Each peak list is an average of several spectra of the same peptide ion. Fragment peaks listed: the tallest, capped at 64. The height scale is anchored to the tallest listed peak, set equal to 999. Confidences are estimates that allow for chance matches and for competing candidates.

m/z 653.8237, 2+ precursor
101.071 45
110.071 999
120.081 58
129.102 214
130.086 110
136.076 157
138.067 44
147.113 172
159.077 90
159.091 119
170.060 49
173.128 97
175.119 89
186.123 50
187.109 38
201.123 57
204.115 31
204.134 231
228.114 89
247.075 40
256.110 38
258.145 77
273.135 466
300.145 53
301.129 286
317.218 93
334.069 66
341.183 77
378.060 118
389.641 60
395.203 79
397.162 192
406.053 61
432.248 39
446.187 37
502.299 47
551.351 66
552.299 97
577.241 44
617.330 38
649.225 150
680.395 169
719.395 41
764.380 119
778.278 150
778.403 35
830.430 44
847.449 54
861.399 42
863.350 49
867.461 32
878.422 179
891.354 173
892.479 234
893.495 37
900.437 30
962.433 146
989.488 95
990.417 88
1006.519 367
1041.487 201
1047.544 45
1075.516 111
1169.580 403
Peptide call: HYNPDELVLGK plus a sodium ion in place of a proton (+21.982 Da), site not determined 0.99
Assignments: y1 (147.11), y2 (204.13), y3 (317.22), y6 (680.40), y8 (892.48), y9 (1006.52), y10 (1169.58), b2 (301.13), b6 (778.28), b6++ (389.64), b7 (891.35), b7++ (446.19), y1-H2O (129.10), y1-NH3 (130.09), y2-H2O (186.12), y2-NH3 (187.11), y7-NH3 (778.40), y9-NH3 (989.49), b3-H2O (397.16), a2 (273.14), imm. H (110.07), imm. Y (136.08), y8 M+1 (893.50)

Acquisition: Taxonomy: Escherichia coli. Fragmentation: HCD.